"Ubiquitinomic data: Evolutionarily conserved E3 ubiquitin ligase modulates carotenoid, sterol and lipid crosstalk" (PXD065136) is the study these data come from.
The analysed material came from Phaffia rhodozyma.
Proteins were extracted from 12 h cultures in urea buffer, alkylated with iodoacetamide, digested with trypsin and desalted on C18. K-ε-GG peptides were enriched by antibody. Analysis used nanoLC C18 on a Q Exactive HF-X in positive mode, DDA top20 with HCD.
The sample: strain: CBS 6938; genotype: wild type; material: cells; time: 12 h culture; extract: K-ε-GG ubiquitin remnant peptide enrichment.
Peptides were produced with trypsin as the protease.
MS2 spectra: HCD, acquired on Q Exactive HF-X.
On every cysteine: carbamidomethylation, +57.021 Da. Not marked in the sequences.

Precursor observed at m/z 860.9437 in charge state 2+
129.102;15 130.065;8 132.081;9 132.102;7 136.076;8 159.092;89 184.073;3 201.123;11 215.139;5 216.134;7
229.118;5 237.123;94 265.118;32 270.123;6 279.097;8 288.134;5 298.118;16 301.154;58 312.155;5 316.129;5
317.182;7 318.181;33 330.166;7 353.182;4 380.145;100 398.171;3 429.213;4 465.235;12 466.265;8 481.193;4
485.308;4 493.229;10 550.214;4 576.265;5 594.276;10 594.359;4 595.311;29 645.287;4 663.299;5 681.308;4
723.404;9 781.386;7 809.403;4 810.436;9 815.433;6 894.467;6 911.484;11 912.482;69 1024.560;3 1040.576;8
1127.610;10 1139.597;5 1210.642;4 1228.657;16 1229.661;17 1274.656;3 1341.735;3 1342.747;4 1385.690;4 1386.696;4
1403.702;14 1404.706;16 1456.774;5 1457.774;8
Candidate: TYDITSKPPGTIEWL (confidence 99%)
Mods: none; Precursor mass error: +0.5 ppm; Intensity explained: 81%; Cleavages seen: 10 of 14; Source protein: GMP synthase [glutamine-hydrolyzing] (A0A0F7SW37); Protein positions: 529-543; Precursor neutral mass: 1719.873 Da; Cleavage: one end was not made by the enzyme
Labelled peaks:
b3: 380.145
a2: 237.123
Imm-W: 159.092
y8: 912.482
y2: 318.181
b2: 265.118
int PPGTIE: 595.311
y11 13C: 1229.661
int EW-H2O: 298.118
y11: 1228.657
b13 13C: 1404.706
b13: 1403.702
a4: 465.235
int DI-CO: 201.123
y10: 1127.610
b5: 594.276
b4: 493.229
y13 13C: 1457.774
int YD: 279.097
int PPGTI: 466.265
Imm-Y: 136.076
y9: 1040.576
int SK: 216.134
y1: 132.102
int TSK: 317.182
int DIT: 330.166
y7: 815.433
y8-H2O: 894.467
int EW: 316.129
int EW-CO: 288.134
b6-H2O: 663.299
int DI: 229.118
y13: 1456.774
b5-H2O: 576.265
int DIT-H2O: 312.155
int IT: 215.139
y12 13C: 1342.747
b13-H2O 13C: 1386.696
b6: 681.308
int PPGT: 353.182
b13-H2O: 1385.690
y3-H2O: 429.213
b7: 809.403
y11-H2O: 1210.642
b12: 1274.656
y12: 1341.735